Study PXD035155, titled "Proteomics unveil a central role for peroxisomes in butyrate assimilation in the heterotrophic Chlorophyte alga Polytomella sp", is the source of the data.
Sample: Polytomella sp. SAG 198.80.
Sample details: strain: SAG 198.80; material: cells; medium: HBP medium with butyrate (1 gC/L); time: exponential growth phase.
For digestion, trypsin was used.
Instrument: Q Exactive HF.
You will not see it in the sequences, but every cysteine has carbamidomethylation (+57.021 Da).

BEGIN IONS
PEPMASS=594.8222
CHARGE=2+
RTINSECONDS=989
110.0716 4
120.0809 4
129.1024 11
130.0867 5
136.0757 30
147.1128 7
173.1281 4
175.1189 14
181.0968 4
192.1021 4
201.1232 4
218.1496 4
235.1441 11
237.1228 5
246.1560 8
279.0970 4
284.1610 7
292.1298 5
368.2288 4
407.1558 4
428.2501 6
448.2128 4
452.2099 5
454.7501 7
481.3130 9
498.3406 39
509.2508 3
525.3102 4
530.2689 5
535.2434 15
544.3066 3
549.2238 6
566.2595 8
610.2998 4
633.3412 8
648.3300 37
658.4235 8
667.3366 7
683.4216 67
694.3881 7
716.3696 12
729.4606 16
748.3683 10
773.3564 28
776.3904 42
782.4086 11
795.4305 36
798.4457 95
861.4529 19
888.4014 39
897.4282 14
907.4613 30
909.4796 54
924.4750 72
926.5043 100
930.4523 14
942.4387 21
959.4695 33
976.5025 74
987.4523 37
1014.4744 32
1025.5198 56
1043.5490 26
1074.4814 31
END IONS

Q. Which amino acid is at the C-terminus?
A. Arginine, symbol R.

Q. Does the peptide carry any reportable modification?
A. No, none to report.

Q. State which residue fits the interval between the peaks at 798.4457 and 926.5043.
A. Gap 128.0586: glutamine (Q), residue mass 128.0586.

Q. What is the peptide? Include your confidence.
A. VYQDGQPLIR 0.99

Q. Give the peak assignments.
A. 926.5043 = y8; 798.4457 = y7; 683.4216 = y6; 909.4796 = y8-NH3; 498.3406 = y4; 136.0757 = imm(Y); 175.1189 = y1; 235.1441 = a2; 481.3130 = y4-NH3; 454.7501 = y8-H2O++; 407.1558 = int(YQD)

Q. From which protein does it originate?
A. Cyclic nucleotide-binding domain-containing protein (PPAR00522_LOCUS985, A0A7S0YDM1, Polytomella parva), residues 325 to 334.

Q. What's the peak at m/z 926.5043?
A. What appears at m/z 926.5043 is y8, namely the last 8 residues (QDGQPLIR), charge 1+.